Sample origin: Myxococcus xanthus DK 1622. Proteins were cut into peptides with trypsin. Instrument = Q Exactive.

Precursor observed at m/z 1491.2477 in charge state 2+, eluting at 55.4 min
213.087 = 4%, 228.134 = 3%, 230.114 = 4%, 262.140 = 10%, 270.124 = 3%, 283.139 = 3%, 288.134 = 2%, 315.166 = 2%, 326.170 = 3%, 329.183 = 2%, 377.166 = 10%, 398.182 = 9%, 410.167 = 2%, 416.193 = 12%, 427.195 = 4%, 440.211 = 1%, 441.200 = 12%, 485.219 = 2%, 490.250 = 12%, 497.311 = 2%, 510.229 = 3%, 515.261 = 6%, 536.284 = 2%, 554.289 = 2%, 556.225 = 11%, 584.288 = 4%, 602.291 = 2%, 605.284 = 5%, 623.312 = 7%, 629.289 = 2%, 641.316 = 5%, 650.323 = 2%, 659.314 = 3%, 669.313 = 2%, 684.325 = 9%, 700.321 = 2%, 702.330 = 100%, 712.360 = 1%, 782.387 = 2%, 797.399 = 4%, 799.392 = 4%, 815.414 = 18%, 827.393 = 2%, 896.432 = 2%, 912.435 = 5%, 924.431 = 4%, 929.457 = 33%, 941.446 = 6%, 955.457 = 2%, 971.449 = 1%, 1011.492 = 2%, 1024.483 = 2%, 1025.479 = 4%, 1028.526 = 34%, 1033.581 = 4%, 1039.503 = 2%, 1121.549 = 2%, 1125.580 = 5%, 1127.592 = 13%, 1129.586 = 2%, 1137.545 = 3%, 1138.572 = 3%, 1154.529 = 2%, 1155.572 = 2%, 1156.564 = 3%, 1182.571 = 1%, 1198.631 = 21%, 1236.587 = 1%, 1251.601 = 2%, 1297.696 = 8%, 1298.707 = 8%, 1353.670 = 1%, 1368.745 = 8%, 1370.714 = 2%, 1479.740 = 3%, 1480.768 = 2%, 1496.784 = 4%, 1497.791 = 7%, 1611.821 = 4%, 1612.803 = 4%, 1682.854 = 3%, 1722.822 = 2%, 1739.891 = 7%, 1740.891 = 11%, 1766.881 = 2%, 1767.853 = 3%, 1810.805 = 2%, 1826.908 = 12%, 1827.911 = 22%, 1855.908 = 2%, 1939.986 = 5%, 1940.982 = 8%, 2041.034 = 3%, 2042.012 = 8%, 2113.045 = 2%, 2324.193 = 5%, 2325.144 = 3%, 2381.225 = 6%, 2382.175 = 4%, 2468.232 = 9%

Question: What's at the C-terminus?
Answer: Lysine [K].

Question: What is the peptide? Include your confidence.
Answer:
#1 WTQVSGPNATISGADQAVAVVNLPDLDDK | 99%

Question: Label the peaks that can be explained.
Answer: [(702.330, "y6"), (1028.526, "y9"), (929.457, "y8"), (1827.911, "y18+i"), (1198.631, "y11"), (815.414, "y7"), (1127.592, "y10"), (416.193, "b3"), (441.200, "int PDLD"), (490.250, "y4"), (1826.908, "y18"), (556.225, "int PDLDD"), (1740.891, "y17+i"), (377.166, "y3"), (262.140, "y2"), (398.182, "b3-H2O"), (684.325, "y6-H2O"), (1940.982, "y19+i"), (1298.707, "y12+i"), (1297.696, "y12"), (1368.745, "y13"), (1739.891, "y17"), (1497.791, "y14+i"), (515.261, "b4"), (941.446, "b9"), (912.435, "y8-NH3"), (1939.986, "y19"), (213.087, "int PD"), (1611.821, "y15"), (230.114, "int TQ"), (797.399, "y7-H2O"), (1496.784, "y14"), (584.288, "b5-H2O"), (326.170, "int LPD"), (2041.034, "y20"), (1682.854, "y16"), (228.134, "int QV"), (283.139, "int PNA"), (270.124, "b2-H2O"), (659.314, "b6"), (329.183, "int TQV"), (1011.492, "y9-NH3"), (602.291, "b5"), (1024.483, "b10-H2O"), (1155.572, "b11"), (315.166, "int QVS"), (288.134, "b2"), (440.211, "int NLPD")]

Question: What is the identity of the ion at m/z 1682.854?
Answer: m/z 1682.854 is due to y16, that is, the last 16 residues (ADQAVAVVNLPDLDDK), charge 1+.

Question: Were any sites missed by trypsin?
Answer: No, none.

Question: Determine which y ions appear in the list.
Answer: y2, y3, y4, y6, y7, y8, y9, y10, y11, y12, y13, y14, y15, y16, y17, y18, y19 and y20.